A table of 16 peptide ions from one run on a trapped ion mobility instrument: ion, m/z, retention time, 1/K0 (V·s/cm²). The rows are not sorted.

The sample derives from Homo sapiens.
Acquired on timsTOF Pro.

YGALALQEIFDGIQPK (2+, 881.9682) RT 95.0 min; 1/K0 = 1.133
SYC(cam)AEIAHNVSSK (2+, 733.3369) RT 30.0 min; 1/K0 = 1.006
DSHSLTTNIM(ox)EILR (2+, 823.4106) RT 67.8 min; 1/K0 = 1.100
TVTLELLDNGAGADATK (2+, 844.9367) RT 63.7 min; 1/K0 = 1.074
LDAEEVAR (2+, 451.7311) RT 28.0 min; 1/K0 = 0.800
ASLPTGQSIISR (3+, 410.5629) RT 53.2 min; 1/K0 = 0.761
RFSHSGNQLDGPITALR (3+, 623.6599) RT 41.0 min; 1/K0 = 0.842
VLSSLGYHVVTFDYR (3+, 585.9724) RT 65.3 min; 1/K0 = 0.886
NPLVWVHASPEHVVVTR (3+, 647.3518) RT 53.3 min; 1/K0 = 0.895
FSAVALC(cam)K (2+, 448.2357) RT 38.4 min; 1/K0 = 0.795
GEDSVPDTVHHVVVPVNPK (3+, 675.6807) RT 45.1 min; 1/K0 = 1.016
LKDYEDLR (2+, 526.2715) RT 27.8 min; 1/K0 = 0.885
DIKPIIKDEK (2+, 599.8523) RT 25.0 min; 1/K0 = 0.939
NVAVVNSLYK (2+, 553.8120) RT 44.7 min; 1/K0 = 0.867
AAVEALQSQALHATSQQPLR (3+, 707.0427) RT 52.1 min; 1/K0 = 0.982
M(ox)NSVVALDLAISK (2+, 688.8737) RT 65.7 min; 1/K0 = 0.970